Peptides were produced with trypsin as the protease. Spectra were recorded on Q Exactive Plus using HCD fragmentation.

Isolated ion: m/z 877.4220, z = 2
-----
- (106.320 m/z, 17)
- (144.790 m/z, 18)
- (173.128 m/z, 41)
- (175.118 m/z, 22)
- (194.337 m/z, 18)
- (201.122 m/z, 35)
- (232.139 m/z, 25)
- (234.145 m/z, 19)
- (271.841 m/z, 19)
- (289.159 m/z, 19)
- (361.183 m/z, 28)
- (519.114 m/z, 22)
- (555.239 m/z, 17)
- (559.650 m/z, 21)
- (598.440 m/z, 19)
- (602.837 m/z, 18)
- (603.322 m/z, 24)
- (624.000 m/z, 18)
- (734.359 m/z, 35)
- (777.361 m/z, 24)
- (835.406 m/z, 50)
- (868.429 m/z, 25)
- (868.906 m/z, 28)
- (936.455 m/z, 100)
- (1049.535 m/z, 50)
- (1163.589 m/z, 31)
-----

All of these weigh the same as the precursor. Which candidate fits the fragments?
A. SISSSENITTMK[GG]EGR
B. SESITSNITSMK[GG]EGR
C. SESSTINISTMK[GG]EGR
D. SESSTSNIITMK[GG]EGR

A, SISSSENITTMK[GG]EGR. Matched b and y ion counts: 11 for A, 5 for B, 6 for C and 6 for D.

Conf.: 99%
Fragment assignments: 173.128: a2; 175.118: y1; 201.122: b2; 232.139: y2; 361.183: y3; 603.322: y4; 734.359: y5; 777.361: y13^2; 835.406: y6; 868.906: prec-NH3^2; 936.455: y7; 1049.535: y8; 1163.589: y9